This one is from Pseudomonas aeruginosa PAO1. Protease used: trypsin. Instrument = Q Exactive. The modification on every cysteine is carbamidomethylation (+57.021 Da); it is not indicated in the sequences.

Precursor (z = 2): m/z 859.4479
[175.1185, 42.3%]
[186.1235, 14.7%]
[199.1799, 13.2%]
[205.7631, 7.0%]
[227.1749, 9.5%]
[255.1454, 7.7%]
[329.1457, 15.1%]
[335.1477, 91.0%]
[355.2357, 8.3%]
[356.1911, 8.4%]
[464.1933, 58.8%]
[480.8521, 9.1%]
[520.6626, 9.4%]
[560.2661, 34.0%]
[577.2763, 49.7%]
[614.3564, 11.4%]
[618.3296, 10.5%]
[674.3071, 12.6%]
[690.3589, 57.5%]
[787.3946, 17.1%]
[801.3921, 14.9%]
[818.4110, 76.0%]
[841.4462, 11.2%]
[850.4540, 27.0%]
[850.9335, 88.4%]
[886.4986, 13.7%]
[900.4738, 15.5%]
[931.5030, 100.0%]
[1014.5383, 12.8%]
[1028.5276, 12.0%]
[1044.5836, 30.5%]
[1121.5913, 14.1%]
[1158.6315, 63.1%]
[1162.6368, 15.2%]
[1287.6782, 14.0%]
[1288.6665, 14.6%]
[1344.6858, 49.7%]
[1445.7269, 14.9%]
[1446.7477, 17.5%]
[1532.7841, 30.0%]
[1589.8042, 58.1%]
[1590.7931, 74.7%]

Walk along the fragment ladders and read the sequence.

Precursor record: m/z 859.4479 | charge 2+ | neutral mass 1716.881 Da.

y-ion series, C-terminus onward, starting at 19.018 (water plus a proton):
y1 175.1185: +156.1007 = R
y2 335.1477: +160.0292 = C(+57.02)
y3 464.1933: +129.0456 = E
y4 577.2763: +113.0830 = L/I
y5 690.3589: +113.0826 = L/I
y6 818.4110: +128.0521 = Q
y7 931.5030: +113.0920 = L/I
y8 1044.5836: +113.0806 = L/I
y9 1158.6315: +114.0479 = N
y10 1287.6782: +129.0467 = E
y11 1344.6858: +57.0076 = G
y12 1445.7269: +101.0411 = T
Last y ion to MH+: 272.16 = an unassigned stretch

Start at 1.007 (a proton) and follow the b series from the N-terminus:
b2 186.1235: +185.1162 = a gap consistent with G + K
b(n) 560.2661: +374.1426 = an unassigned stretch
b(n) 674.3071: +114.0410 = N
b(n) 787.3946: +113.0875 = L/I
b(n) 900.4738: +113.0792 = L/I
b(n) 1028.5276: +128.0538 = Q

The complement of y 1445.7269 lies 87.05 from b 186.1235: S

That gives {185.1162}STGENLLQLLECR; these steps do not settle the rest. Read L as L or I.

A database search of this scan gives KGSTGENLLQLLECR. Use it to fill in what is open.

KG accounts for the 185.1162 gap (calc. 185.116).
Peptide mass: 1716.883 Da (calculated).

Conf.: very strong
Fragment annotation:
175.1185  y(1)
335.1477  y(2)
464.1933  y(3)
577.2763  y(4)
690.3589  y(5)
818.4110  y(6)
931.5030  y(7)
1044.5836  y(8)
1158.6315  y(9)
1287.6782  y(10)
1344.6858  y(11)
1445.7269  y(12)
1532.7841  y(13)
1589.8042  y(14)
186.1235  b(2)
560.2661  b(6)
674.3071  b(7)
787.3946  b(8)
900.4738  b(9)
1028.5276  b(10)
801.3921  y(6)-NH3
255.1454  b(3)-H2O
356.1911  b(4)-H2O
329.1457  b(7)-NH3²⁺
850.4540  p-H2O²⁺
850.9335  p-NH3²⁺
199.1799  LL-CO internal
227.1749  LL internal
355.2357  LLQ internal